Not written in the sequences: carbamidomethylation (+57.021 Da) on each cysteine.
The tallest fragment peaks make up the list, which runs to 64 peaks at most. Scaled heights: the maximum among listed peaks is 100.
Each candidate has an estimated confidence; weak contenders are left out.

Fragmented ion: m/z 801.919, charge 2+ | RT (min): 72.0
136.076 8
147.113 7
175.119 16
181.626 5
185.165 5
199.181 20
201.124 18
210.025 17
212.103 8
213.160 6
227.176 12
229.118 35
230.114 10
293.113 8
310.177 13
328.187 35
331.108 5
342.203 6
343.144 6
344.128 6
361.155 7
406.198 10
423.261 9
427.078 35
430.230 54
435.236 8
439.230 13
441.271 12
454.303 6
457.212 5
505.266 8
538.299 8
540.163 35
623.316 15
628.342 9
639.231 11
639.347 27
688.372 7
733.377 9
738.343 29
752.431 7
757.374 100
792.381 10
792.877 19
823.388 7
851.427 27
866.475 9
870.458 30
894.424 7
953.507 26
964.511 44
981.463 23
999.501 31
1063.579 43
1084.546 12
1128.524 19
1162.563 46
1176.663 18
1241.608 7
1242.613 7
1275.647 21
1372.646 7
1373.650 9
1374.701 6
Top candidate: EVVLYEIPTEPGEK, near certain
Molecular formula: C73H115N15O25; Calculated monoisotopic mass: 1601.8189 Da; Backbone bonds with an ion: 8 of 13; Observed mass: 1601.823 Da
Explained peaks:
| m/z | ion |
|---|---|
| 757.37 | y7 |
| 430.23 | y4 |
| 1162.56 | y10 |
| 229.12 | b2 |
| 328.19 | b3 |
| 999.50 | y9 |
| 870.46 | y8 |
| 1275.65 | y11 |
| 201.12 | a2 |
| 310.18 | b3-18 |
| 441.27 | b4 |
| 406.20 | internal-LYE |
| 423.26 | b4-18 |
| 733.38 | b6 |
| 136.08 | Y immonium |
| 505.27 | internal-VLYE |
| 147.11 | y1 |

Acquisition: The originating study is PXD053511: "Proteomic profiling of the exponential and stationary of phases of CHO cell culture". Species sampled: Cricetulus griseus. Experimental condition: strain: CHO-K1GS (non-antibody producing); material: cell pellet; medium: CD FortiCHO with 4 mM L-glutamine; treatment: cycloheximide before harvest; dose: 100 µg/ml for 5 min; time: 96 h (exponential phase). The peptides come from proteins digested with trypsin. Fragmentation by HCD; spectra measured on Orbitrap Eclipse.